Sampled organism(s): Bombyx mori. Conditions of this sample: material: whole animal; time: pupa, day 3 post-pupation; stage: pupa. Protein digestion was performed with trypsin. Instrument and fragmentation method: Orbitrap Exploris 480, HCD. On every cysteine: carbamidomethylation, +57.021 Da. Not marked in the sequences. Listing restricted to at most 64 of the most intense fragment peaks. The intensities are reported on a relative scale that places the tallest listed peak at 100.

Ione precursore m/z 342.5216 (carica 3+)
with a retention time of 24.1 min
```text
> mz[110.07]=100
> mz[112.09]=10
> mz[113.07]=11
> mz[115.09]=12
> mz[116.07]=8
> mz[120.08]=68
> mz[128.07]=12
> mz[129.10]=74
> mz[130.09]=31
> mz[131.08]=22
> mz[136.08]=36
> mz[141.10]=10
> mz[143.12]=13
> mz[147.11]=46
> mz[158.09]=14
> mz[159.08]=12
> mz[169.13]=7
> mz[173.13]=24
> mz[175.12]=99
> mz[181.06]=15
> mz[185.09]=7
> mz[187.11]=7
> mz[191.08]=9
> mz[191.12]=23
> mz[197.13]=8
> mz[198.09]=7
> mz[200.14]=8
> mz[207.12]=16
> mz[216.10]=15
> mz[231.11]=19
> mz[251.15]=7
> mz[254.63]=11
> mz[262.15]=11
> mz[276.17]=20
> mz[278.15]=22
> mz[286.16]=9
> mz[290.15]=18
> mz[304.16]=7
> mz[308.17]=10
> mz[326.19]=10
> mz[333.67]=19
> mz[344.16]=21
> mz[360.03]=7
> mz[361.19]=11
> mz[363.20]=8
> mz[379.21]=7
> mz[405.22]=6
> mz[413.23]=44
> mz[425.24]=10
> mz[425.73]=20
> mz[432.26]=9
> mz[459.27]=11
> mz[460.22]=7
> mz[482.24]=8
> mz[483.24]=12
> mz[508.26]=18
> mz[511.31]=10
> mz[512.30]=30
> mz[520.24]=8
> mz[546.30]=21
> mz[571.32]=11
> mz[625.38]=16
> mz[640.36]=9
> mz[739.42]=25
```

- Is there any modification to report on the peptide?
  None.

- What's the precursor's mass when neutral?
  The expression (m/z − 1.00728) × 3 evaluates to 1024.543 Da.

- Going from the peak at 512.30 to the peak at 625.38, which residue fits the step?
  It works out to 113.08, which fits leucine or isoleucine (L/I) (residue mass 113.08).

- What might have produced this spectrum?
  ASQNLVHTR
How sure: secure, 99%
Alternatives: nothing close

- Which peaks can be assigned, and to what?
  H immonium: 110.07
R-NH3 immonium: 112.09
a2: 131.08
y1-NH3: 158.09
b2: 159.08
y1: 175.12
y3++: 207.12
y2: 276.17
y3: 413.23
y7-H2O++: 425.24
y7-NH3++: 425.73
y4: 512.30
y5: 625.38
y6: 739.42

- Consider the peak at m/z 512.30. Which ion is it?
  The identity of the m/z 512.30 peak is y4: the last 4 residues (VHTR), charge 1+.

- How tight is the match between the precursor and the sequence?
  The theoretical m/z is 342.5211, which gives an error of +1.5 ppm.

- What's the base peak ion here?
  Ion H immonium is the peak at m/z 110.07: the immonium ion of histidine.

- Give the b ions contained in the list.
  b2.